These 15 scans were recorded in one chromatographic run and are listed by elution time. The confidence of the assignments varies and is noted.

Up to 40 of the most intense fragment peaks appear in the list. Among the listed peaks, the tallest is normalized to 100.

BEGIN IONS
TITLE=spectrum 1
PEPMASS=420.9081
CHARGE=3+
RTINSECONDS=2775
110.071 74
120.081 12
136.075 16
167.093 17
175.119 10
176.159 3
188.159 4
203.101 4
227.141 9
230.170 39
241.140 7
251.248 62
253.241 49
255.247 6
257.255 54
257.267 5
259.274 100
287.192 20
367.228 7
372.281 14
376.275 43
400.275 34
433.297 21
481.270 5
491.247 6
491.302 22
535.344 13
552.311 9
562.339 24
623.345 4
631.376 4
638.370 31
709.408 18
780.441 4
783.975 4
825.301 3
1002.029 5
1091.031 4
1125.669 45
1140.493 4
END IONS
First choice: (+229.16)-GH(+57.02)AAFDK(+229.16) (strong)
Chemical formula: C51[13C]8H91N13[15N]2O15 | Calculated monoisotopic mass: 1259.7028 Da | Backbone bonds with an ion: 6 of 6
Fragment annotation:
mz,ion
110.071,imm(H)
120.081,imm(F)
230.170,whole tag
241.140,b(2)^2+
287.192,b(1)
376.275,y(1)
481.270,b(2)
491.302,y(2)
552.311,b(3)
623.345,b(4)
638.370,y(3)
709.408,y(4)
780.441,y(5)

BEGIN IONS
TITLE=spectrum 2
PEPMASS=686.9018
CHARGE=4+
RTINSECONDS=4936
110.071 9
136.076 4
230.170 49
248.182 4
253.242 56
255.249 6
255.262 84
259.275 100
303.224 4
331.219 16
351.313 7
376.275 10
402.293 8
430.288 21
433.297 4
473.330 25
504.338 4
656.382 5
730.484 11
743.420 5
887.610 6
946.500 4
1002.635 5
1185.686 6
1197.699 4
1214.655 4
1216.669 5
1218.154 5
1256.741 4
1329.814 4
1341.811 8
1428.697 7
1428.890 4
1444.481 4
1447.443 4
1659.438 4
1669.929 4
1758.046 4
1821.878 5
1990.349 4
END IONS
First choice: (+229.16)-TVPESSSK(+229.16)EPIEN(+0.98)GK(+229.16)PK(+229.16) (very strong)
Chemical formula: C110[13C]16H210N24[15N]4O38 | Calculated monoisotopic mass: 2743.5779 Da | Backbone bonds with an ion: 9 of 16
Fragment annotation:
mz,ion
230.170,whole tag
303.224,a(1)
331.219,b(1)
376.275,y(1)
402.293,a(2)
430.288,b(2)
473.330,y(2)
656.382,b(4)
743.420,b(5)
887.610,y(4)
1002.635,y(5)
1256.741,b(8)-18
1341.811,y(8)

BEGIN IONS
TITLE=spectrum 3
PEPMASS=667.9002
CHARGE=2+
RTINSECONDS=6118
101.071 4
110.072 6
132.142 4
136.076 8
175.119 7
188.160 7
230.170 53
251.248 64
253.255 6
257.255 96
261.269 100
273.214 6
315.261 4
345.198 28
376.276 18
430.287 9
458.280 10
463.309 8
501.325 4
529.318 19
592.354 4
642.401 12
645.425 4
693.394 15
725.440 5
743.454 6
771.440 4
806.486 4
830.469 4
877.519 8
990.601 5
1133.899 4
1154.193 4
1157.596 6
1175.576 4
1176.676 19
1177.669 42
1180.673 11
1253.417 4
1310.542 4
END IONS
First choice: (+229.16)-LE(+57.02)ITESK(+229.16) (moderate)
Fragment annotation:
mz,ion
230.170,whole tag
315.261,a(1)
376.276,y(1)
463.309,y(2)
501.325,a(2)
529.318,b(2)
592.354,y(3)
642.401,b(3)
693.394,y(4)
725.440,b(4)-18
743.454,b(4)
806.486,y(5)

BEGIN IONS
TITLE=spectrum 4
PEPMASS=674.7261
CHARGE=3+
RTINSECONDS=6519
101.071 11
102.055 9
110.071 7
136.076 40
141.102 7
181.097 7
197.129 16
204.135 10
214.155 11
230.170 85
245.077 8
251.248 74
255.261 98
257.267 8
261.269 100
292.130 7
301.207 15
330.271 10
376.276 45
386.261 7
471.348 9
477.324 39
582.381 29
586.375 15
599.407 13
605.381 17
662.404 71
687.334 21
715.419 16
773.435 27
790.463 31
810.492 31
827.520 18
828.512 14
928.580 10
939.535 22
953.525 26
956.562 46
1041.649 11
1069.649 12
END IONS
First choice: QLK(+229.16)LDEIYQGQTK(+229.16) (very strong)
Chemical formula: C85[13C]8H154N20[15N]2O27 | Calculated monoisotopic mass: 2021.1563 Da | Backbone bonds with an ion: 9 of 12
Fragment annotation:
mz,ion
101.071,a(1)
102.055,imm(E)
136.076,imm(Y)
214.155,a(2)
230.170,whole tag
245.077,int DE
292.130,int YQ
376.276,y(1)
471.348,int LK(+229.16)
477.324,y(2)
582.381,b(3)-17
586.375,int K(+229.16)LD
599.407,b(3)
605.381,y(3)
662.404,y(4)
715.419,int K(+229.16)LDE
773.435,b(11)^2+
790.463,y(5)
810.492,b(5)-17
827.520,b(5)
939.535,b(6)-17
953.525,y(6)
956.562,b(6)
1041.649,a(7)
1069.649,b(7)

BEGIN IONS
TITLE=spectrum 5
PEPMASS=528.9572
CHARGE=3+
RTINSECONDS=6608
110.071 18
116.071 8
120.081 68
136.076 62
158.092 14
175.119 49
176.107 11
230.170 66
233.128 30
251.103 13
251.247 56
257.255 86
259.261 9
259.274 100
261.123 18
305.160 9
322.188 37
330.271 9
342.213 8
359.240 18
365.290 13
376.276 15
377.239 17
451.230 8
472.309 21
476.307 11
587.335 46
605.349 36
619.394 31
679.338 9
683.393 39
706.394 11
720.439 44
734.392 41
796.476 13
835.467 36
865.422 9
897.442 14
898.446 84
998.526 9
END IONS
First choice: NK(+229.16)DYDTFIAIR (very strong)
Chemical formula: C69[13C]4H114N17[15N]O21 | Calculated monoisotopic mass: 1583.8510 Da | Backbone bonds with an ion: 7 of 10
Fragment annotation:
mz,ion
120.081,imm(F)
136.076,imm(Y)
158.092,y(1)-17
175.119,y(1)
230.170,whole tag
342.213,y(3)-17
359.240,y(3)
472.309,b(2)
587.335,b(3)
619.394,y(5)
720.439,y(6)
835.467,y(7)
865.422,b(5)
998.526,y(8)

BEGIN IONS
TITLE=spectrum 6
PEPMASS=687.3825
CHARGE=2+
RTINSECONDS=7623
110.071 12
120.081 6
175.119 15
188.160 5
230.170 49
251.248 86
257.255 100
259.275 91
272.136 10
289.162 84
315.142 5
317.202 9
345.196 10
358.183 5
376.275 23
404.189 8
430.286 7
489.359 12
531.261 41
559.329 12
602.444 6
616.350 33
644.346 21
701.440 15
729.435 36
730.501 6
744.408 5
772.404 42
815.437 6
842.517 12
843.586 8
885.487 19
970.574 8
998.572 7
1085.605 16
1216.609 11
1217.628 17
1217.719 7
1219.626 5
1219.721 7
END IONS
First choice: (+229.16)-SLEGLLQN(+0.98)NR (very strong)
Chemical formula: C55[13C]4H101N16[15N]O20 | Calculated monoisotopic mass: 1372.7513 Da | Backbone bonds with an ion: 9 of 9
Fragment annotation:
mz,ion
175.119,y(1)
230.170,whole tag
272.136,y(2)-17
289.162,y(2)
317.202,b(1)
404.189,y(3)
430.286,b(2)
559.329,b(3)
616.350,b(4)
701.440,a(5)
729.435,b(5)
815.437,y(7)
842.517,b(6)
970.574,b(7)
1085.605,b(8)

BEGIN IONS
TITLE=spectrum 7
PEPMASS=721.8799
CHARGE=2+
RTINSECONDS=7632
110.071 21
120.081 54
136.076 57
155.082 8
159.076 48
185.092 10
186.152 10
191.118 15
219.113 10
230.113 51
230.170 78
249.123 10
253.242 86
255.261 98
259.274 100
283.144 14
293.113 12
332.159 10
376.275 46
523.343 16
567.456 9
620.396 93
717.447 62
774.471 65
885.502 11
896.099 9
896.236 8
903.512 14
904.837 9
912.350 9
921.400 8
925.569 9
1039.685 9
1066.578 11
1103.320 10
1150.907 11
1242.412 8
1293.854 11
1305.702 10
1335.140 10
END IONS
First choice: SAAFYEGPPFK(+229.16) (very strong)
Chemical formula: C67[13C]4H100N13[15N]O18 | Calculated monoisotopic mass: 1441.7445 Da | Backbone bonds with an ion: 9 of 10
Fragment annotation:
mz,ion
120.081,imm(F)
136.076,imm(Y)
155.082,int GP
159.076,b(2)
191.118,int AF-28
219.113,int AF
230.113,b(3)
230.170,whole tag
293.113,int YE
376.275,y(1)
523.343,y(2)
620.396,y(3)
717.447,y(4)
774.471,y(5)
885.502,y(6)-18
903.512,y(6)
1066.578,y(7)

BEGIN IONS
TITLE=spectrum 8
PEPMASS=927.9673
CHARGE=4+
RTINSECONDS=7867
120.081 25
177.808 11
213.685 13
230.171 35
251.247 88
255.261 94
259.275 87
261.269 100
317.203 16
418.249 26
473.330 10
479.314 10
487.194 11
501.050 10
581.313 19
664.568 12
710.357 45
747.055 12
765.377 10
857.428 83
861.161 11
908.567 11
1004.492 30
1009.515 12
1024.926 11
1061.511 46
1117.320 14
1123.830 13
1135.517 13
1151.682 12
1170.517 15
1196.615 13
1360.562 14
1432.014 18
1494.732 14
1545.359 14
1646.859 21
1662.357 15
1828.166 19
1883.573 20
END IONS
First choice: (+229.16)-STYEFFGPNTDYDDK(+229.16)DNK(+229.16)EYQSK(+229.16) picked at isotope +1 (moderate); (+229.16)-STYEFFGPN(+0.98)TDYDDK(+229.16)DNK(+229.16)EYQSK(+229.16) (very weak); (+229.16)-STYEFFGPNTDYDDK(+229.16)DN(+0.98)K(+229.16)EYQSK(+229.16) (very weak)
The 1 Da shift has two readings: isotope or deamidation.
Fragment annotation, assuming the first:
mz,ion
120.081,imm(F)
230.171,whole tag
317.203,b(1)
418.249,b(2)
581.313,b(3)
710.357,b(4)
857.428,b(5)
1004.492,b(6)
1061.511,b(7)

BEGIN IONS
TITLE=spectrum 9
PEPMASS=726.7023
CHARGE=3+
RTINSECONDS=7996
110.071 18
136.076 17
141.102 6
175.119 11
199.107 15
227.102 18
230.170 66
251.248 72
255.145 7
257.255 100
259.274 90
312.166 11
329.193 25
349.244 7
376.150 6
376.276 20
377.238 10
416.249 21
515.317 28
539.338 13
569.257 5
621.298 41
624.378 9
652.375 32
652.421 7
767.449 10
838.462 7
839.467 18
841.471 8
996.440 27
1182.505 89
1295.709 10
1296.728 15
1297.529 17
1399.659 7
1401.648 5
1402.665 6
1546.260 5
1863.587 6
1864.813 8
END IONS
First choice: (+229.16)-FFK(+229.16)N(+0.98)GEPYDYEGPR (moderate)
Fragment annotation:
mz,ion
136.076,imm(Y)
175.119,y(1)
230.170,whole tag
255.145,y(2)-17
312.166,y(3)-17
329.193,y(3)
349.244,a(1)
376.150,int PYD
377.238,b(1)
621.298,y(5)
996.440,y(8)
1182.505,y(10)
1297.529,y(11)

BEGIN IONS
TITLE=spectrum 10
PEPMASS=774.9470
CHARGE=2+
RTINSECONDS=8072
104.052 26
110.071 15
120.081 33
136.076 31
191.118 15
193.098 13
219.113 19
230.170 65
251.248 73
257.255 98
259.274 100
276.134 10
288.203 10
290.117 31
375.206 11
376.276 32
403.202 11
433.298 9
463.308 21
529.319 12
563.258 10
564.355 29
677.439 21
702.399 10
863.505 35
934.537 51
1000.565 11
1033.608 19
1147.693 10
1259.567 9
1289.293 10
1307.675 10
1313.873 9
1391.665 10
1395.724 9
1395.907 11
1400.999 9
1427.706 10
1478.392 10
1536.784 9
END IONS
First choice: TGMILVAGEITSK(+229.16) (very strong)
Chemical formula: C65[13C]4H122N15[15N]O21S | Calculated monoisotopic mass: 1547.8796 Da | Backbone bonds with an ion: 9 of 12
Fragment annotation:
mz,ion
104.052,imm(M)
230.170,whole tag
290.117,b(3)
375.206,a(4)
376.276,y(1)
403.202,b(4)
463.308,y(2)
564.355,y(3)
677.439,y(4)
863.505,y(6)
934.537,y(7)
1033.608,y(8)

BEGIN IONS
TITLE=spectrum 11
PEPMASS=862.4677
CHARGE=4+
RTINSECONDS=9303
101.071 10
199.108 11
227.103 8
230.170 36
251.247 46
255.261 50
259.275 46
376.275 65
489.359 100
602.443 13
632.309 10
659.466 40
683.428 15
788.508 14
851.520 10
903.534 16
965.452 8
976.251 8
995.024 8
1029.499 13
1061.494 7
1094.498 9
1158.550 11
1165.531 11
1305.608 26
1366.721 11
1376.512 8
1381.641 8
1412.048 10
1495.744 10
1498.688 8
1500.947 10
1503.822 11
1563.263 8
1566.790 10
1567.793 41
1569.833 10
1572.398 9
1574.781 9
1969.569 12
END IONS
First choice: PEENSK(+229.16)DEFPK(+229.16)IDVSLEQDEGILK(+229.16) (strong)
Chemical formula: C144[13C]12H251N32[15N]3O51 | Calculated monoisotopic mass: 3445.8437 Da | Backbone bonds with an ion: 10 of 23
Fragment annotation:
mz,ion
101.071,imm(Q)
199.108,a(2)
227.103,b(2)
230.170,whole tag
376.275,y(1)
489.359,y(2)
602.443,y(3)
659.466,y(4)
683.428,int PK(+229.16)ID
788.508,y(5)
903.534,y(6)
1029.499,b(7)
1158.550,b(8)
1305.608,b(9)

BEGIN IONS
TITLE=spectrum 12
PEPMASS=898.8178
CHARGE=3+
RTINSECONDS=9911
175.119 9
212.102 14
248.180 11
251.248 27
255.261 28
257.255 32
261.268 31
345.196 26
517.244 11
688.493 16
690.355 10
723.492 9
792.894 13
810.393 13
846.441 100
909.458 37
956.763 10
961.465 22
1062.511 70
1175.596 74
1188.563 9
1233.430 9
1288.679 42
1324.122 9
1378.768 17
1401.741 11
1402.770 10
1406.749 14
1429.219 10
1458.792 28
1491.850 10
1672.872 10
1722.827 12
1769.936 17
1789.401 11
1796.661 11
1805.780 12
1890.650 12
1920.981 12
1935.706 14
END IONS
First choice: (+229.16)-N(+0.98)GDRPGVPNVGIIITDGVSNINSR (strong)
Chemical formula: C111[13C]4H193N34[15N]O39 | Calculated monoisotopic mass: 2693.4299 Da | Backbone bonds with an ion: 10 of 23
Fragment annotation:
mz,ion
175.119,y(1)
212.102,int PN
345.196,b(1)
517.244,b(3)
690.355,y(6)
810.393,b(6)-17
846.441,y(8)
909.458,b(7)-17
961.465,y(9)
1062.511,y(10)
1175.596,y(11)
1288.679,y(12)
1378.768,a(12)
1406.749,b(12)
1458.792,y(14)

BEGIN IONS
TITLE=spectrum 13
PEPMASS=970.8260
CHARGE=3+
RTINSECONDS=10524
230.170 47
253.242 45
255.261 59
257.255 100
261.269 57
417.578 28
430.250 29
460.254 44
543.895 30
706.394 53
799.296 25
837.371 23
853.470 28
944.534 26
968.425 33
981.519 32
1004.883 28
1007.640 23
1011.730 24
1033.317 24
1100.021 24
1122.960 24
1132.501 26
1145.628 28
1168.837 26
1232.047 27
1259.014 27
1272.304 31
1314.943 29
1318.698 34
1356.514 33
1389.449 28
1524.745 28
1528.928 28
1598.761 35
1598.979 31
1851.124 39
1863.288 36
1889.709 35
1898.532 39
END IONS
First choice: (+229.16)-AEYLFQPDK(+229.16)LYDTEYDIGDR picked at isotope +1 (strong)
Chemical formula: C127[13C]8H199N27[15N]2O42 | Calculated monoisotopic mass: 2908.4536 Da | Backbone bonds with an ion: 6 of 19
Fragment annotation:
mz,ion
230.170,whole tag
430.250,b(2)
460.254,y(4)
706.394,b(4)
853.470,b(5)
968.425,y(8)
981.519,b(6)

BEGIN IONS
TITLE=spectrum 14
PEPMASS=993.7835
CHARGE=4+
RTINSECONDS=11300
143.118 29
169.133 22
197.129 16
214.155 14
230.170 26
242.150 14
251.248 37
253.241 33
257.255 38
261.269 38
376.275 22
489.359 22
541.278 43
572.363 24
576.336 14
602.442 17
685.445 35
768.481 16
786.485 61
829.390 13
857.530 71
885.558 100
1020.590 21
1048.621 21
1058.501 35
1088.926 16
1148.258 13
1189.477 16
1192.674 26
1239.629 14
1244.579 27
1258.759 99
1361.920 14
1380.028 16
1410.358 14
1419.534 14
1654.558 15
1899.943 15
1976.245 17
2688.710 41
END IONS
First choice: (+229.16)-IQTITAYTAVNEPVLSYEDGC(+57.02)EEK(+229.16)EALLK(+229.16) (strong)
Chemical formula: C168[13C]12H290N37[15N]3O57S | Calculated monoisotopic mass: 3971.1058 Da | Backbone bonds with an ion: 9 of 28
Fragment annotation:
mz,ion
230.170,whole tag
376.275,y(1)
489.359,y(2)
572.363,b(3)
602.442,y(3)
685.445,b(4)
768.481,b(5)-18
786.485,b(5)
857.530,b(6)
1020.590,b(7)
1192.674,b(9)

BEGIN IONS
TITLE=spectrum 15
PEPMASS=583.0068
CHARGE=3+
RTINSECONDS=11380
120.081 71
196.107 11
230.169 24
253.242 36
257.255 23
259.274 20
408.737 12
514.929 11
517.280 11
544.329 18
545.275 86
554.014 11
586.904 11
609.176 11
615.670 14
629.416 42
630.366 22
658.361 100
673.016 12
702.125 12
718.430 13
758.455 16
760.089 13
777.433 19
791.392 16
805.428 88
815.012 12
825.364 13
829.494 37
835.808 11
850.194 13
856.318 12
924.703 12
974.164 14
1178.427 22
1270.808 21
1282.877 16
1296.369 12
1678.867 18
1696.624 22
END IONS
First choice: (+229.16)-EGEIFLAELT(-18.01)GK(+229.16) (strong)
Chemical formula: C75[13C]8H133N15[15N]2O23 | Calculated monoisotopic mass: 1745.9969 Da | Backbone bonds with an ion: 6 of 11
Fragment annotation:
mz,ion
120.081,imm(F)
230.169,whole tag
517.280,a(3)
545.275,b(3)
629.416,y(4)
630.366,a(4)
658.361,b(4)
758.455,y(5)
777.433,a(5)
805.428,b(5)
829.494,y(6)

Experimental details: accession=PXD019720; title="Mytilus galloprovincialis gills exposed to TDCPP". Species of origin: Mytilus galloprovincialis. Proteins were proteolysed with trypsin. The spectra were recorded on LTQ Orbitrap Elite.